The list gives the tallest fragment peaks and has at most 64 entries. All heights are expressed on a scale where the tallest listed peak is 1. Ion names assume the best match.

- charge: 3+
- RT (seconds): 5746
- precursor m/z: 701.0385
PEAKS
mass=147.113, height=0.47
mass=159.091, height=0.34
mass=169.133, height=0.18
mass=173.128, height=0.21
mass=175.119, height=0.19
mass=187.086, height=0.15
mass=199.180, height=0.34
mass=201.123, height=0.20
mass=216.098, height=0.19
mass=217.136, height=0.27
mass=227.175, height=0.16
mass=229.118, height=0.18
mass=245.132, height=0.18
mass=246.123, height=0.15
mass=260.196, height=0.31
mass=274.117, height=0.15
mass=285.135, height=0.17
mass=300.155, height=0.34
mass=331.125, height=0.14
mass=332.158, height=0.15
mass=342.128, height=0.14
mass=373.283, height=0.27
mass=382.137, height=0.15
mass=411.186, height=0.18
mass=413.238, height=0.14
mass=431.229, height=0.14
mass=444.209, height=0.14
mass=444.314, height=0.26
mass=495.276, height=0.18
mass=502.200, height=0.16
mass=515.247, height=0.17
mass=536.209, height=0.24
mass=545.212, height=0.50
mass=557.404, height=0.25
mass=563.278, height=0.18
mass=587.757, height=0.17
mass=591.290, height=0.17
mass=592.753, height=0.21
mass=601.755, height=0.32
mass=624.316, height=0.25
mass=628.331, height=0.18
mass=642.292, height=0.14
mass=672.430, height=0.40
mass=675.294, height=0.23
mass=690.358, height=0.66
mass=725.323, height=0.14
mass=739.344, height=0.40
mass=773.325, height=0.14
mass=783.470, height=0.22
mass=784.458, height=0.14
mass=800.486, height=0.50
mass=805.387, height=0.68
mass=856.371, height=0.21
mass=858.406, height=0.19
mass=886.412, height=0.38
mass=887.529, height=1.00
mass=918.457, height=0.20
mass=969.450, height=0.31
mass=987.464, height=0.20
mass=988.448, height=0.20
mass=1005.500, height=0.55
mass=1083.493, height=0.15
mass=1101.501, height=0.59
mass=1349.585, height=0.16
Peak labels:
* 147.113 = y1
* 260.196 = y2
* 373.283 = y3
* 444.314 = y4
* 557.404 = y5
* 672.430 = y6
* 800.486 = y7
* 887.529 = y8
* 245.132 = b2
* 495.276 = b4
* 624.316 = b5
* 739.344 = b6
* 886.412 = b7
* 987.464 = b8
* 1101.501 = b9
* 783.470 = y7-NH3
* 969.450 = b8-H2O
* 1083.493 = b9-H2O
* 217.136 = a2
* 300.155 = internal-DLA
* 331.125 = internal-SQD
* 382.137 = internal-HED
* 413.238 = internal-DLAL
* 444.209 = internal-LSQD
Assignment: IMIHEDFTNLSQDLALLK
Match probability: 99%
Molecular formula: C94H153N23O29S; Calculated mass: 2100.0925 Da; Precursor mass error: +0.5 ppm; Cleavages seen: 15 of 17; Neutral mass: 2100.094 Da; Residues whose order the peaks leave open: I1-M2, I3-H4

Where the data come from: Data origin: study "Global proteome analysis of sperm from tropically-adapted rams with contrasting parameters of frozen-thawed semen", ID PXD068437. The sample is from Ovis aries. The digest was prepared with trypsin. Run on Q Exactive Plus.